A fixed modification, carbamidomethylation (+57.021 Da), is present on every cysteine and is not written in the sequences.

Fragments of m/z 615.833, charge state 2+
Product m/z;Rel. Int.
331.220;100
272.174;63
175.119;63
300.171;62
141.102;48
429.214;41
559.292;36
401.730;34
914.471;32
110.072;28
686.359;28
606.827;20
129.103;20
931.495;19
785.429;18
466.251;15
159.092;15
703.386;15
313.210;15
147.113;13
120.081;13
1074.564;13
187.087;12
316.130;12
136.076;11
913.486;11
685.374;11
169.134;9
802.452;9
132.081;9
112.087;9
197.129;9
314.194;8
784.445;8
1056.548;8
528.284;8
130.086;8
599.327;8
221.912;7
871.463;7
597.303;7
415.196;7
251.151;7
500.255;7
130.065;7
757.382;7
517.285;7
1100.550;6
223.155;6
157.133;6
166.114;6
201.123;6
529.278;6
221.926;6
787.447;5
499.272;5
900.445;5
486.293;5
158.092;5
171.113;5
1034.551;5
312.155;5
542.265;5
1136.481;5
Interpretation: LWEVSVADRR, probability 99%
Mods: none; Chemical formula: C54H87N17O16; Matched intensity: 69%; Backbone bonds with an ion: 7 of 9; Source protein: NF-kappa-B inhibitor-interacting Ras-like protein 2 (NKIRAS2, Q9NYR9); Position in protein: 146-155; Neutral mass: 1229.651 Da; Order not fixed by the main ion series: S5-V6, A7-D8
Peak annotations: y2+ at 331.22 | a2+ at 272.17 | y1+ at 175.12 | b2+ at 300.17 | b3+ at 429.21 | y9++ at 559.29 | y7++ at 401.73 | y8-NH3+ at 914.47 | y6-NH3+ at 686.36 | p-H2O++ at 606.83 | y8+ at 931.50 | y8++ at 466.25 | immonium W at 159.09 | y6+ at 703.39 | y2-H2O+ at 313.21 | internal-WE at 316.13 | y8-H2O+ at 913.49 | y6-H2O+ at 685.37 | y7+ at 802.45 | immonium R-NH3 at 112.09 | y2-NH3+ at 314.19 | y7-H2O+ at 784.45 | b9+ at 1056.55 | b4+ at 528.28 | y5-NH3+ at 599.33 | b5-H2O+ at 597.30 | internal-WEV at 415.20 | y4-NH3+ at 500.26 | y4+ at 517.29 | y9-NH3+ at 1100.55 | y4-H2O+ at 499.27 | b8+ at 900.45 | y1-NH3+ at 158.09 | internal-VA at 171.11

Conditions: This one is from Homo sapiens. Recorded for this sample: material: kidney tissue; method: LC-MS/MS, Q Exactive HF. Peptides were generated by digestion with trypsin. Acquired with HCD fragmentation.